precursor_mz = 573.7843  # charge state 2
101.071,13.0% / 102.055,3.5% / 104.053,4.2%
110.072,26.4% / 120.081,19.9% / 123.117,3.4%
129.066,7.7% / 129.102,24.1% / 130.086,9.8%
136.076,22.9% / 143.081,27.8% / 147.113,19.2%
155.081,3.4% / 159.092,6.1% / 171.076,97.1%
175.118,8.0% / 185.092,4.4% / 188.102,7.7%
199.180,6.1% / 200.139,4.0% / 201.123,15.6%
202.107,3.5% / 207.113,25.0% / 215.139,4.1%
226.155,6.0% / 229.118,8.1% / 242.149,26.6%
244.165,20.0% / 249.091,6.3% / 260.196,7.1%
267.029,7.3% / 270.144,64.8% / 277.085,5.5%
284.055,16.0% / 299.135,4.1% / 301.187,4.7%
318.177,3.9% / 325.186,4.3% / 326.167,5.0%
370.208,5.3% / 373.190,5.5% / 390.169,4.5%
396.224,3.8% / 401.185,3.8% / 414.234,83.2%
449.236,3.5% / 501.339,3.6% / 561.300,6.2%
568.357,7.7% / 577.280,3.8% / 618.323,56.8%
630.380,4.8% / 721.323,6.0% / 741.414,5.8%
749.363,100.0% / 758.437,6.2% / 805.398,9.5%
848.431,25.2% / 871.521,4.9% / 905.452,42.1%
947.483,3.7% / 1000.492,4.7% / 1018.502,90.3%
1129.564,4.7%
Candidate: GAP[Oxidation]GVMGFP[Oxidation]GPK, 0.90
Modifications: oxidation on P3 and oxidation on P9
Elemental formula: C51H79N13O15S
Precursor error: +0.1 ppm
Matched intensity: 70%
Bonds covered: 10 of 11
Source protein: Collagen, type I, alpha 1b precursor (col1a1b, Q6PEI9)
Protein positions: 562-573
Taxon: Danio rerio
Assignments: 101.071 -> a2; 104.053 -> imm(M); 120.081 -> imm(F); 129.066 -> b2; 129.102 -> y1-H2O; 130.086 -> y1-NH3; 143.081 -> int P[Oxidation]G-CO; 147.113 -> y1; 155.081 -> int GP; 171.076 -> int P[Oxidation]G; 185.092 -> int AP[Oxidation]; 226.155 -> y2-H2O; 244.165 -> y2; 270.144 -> int P[Oxidation]GV; 299.135 -> b4; 301.187 -> y3; 396.224 -> y4-H2O; 401.185 -> int P[Oxidation]GVM; 414.234 -> y4; 561.300 -> y5; 618.323 -> y6; 749.363 -> y7; 848.431 -> y8; 905.452 -> y9; 1018.502 -> y10

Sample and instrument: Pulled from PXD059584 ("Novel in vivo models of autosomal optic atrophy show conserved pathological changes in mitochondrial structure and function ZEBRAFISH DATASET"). The biological source of the sample is Danio rerio. Recorded for this sample: material: larval heads. The protease used was trypsin. Instrument = Q Exactive. Processing: isotope clusters collapsed and converted to charge 1; other peaks left as measured.